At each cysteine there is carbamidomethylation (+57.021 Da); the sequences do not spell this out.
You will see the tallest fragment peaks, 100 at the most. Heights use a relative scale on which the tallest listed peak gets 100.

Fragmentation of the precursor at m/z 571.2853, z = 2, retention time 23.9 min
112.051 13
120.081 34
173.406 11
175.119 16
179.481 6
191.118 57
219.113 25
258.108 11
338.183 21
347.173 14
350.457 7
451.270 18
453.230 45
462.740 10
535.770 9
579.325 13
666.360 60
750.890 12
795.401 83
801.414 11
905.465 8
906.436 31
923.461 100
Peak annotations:
175.119	y1 +R
338.183	y2 +Y
451.270	y3 +I
579.325	y4 +Q
666.360	y5 +S
795.401	y6 +E
923.461	y7 +Q
535.770	y8++ +F
219.113	b2 +AF
347.173	b3 +Q
906.436	y7-NH3
453.230	y7-H2O++
191.118	a2
258.108	internal QE
120.081	imm F
Match: AFQESQIYR
How sure: 0.99
Formula: C51H76N14O16; Calculated mass: 1140.5564 Da; Mass error: -0.3 ppm; Explained intensity: 87%; From protein: Glucose-6-phosphate 1-dehydrogenase (zwf1, A0A0D8FXE6); Protein positions: 155-163; Species: Ferrimicrobium acidiphilum; Residues the ladder does not order: none

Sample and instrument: Sample organism: Ferrimicrobium acidiphilum DSM 19497. Sample conditions: strain: DSM 19497; material: cells. Proteolysis: trypsin. Recorded with HCD fragmentation (instrument: Orbitrap Fusion).